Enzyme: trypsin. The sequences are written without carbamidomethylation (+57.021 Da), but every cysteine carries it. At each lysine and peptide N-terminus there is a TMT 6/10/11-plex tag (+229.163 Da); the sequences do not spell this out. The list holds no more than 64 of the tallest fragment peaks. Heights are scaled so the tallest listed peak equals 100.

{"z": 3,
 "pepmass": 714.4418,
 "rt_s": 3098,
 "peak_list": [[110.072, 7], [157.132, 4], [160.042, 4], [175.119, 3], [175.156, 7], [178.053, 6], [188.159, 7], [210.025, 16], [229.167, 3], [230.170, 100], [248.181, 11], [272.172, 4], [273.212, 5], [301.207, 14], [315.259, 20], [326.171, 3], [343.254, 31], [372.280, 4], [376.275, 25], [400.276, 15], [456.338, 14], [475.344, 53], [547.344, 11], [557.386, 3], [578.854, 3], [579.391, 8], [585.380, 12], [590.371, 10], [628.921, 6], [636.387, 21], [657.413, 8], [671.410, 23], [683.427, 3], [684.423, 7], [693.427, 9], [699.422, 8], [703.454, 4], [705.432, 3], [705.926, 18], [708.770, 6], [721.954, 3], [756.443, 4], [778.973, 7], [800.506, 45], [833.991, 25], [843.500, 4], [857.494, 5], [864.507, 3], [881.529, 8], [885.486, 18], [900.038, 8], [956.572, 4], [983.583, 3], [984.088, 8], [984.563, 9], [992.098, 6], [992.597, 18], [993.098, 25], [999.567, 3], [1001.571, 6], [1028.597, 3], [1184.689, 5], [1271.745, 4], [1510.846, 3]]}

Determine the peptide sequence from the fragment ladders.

The precursor ion at m/z 714.4418 carries charge 3+, so its neutral mass is 2140.304 Da.

y series, reading in from the C-terminus, initial value water plus a proton (19.018):
y1 376.275: +357.257 = K(+229.16)
y2 475.344: +99.069 = V
y3 590.371: +115.027 = D
y4 703.454: +113.083 = L/I
y5 800.506: +97.052 = P
MH+ - last y ion: 1340.80 = a stretch of undetermined residues

Stepping through the b ions from the N-terminus, beginning from a proton (1.007):
b1 343.254: +342.247 = L/I with the terminal +229.16
b2 456.338: +113.084 = L/I
b3 585.380: +129.042 = E
b4 699.422: +114.042 = N
b5 756.443: +57.021 = G
b6 885.486: +129.043 = E
b7 984.563: +99.077 = V

From b 984.563, y 800.506 and the neutral mass: 357.25 = K(+229.16)

This spectrum was matched to ILENGEVKPLDVK, which has a computed mass of 2140.308 Da. The mass differences alone cannot distinguish L from I.

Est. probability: 99%
Peak identities: 230.17 [intact tag] | 315.26 [a1] | 326.17 [internal-PLD] | 343.25 [b1] | 376.28 [y1] | 456.34 [b2] | 475.34 [y2] | 557.39 [a3] | 579.39 [y6^2] | 585.38 [b3] | 590.37 [y3] | 628.92 [y7^2] | 671.41 [b8^2] | 683.43 [internal-EVKP] | 699.42 [b4] | 703.45 [y4] | 708.77 [precursor-NH3^3] | 721.95 [y9^2] | 756.44 [b5] | 778.97 [y10^2] | 800.51 [y5] | 833.99 [b11^2] | 843.50 [y11^2] | 857.49 [a6] | 885.49 [b6] | 900.04 [y12^2] | 984.56 [b7]